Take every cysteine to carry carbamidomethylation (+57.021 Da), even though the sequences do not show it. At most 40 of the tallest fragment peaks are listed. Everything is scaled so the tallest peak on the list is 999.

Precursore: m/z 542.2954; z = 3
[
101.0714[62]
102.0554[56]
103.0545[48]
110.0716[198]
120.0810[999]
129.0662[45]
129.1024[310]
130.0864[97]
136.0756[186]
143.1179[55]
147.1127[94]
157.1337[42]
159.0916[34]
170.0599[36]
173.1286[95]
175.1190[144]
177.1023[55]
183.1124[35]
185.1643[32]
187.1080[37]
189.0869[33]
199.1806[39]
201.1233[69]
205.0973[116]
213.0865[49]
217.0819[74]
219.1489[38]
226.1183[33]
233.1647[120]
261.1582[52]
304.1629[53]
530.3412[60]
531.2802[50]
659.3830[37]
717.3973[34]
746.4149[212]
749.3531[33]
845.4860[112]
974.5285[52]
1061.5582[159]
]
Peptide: FGVFLSEVSENKLR (confident, 99%)
Mods: none
Elemental formula: C74H117N19O22
Precursor mass error: +1.4 ppm
Intensity explained: 64%
Order taken from the database: F1-G2, F4-L5, N11-L13
Marked peaks: imm E (102.0554) | imm F (120.0810) | int(LS-CO) (173.1286) | y1 (175.1190) | a2 (177.1023) | int(LS-H2O) (183.1124) | int(VS) (187.1080) | int(SE-CO) (189.0869) | int(LS) (201.1233) | b2 (205.0973) | int(SE) (217.0819) | int(FL-CO) (233.1647) | int(FL) (261.1582) | b3 (304.1629) | y4 (530.3412) | y9++ (531.2802) | y5 (659.3830) | y6 (746.4149) | y7 (845.4860) | y8 (974.5285) | y9 (1061.5582)

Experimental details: The analysed material came from Homo sapiens. Sample details: material: primary fibroblasts; treatment: untreated control; extract: nuclear protein fraction; method: LC-MS/MS Q Exactive, data-dependent, label-free. Enzymatic digestion was performed using trypsin. The technique used to fragment the peptides was HCD.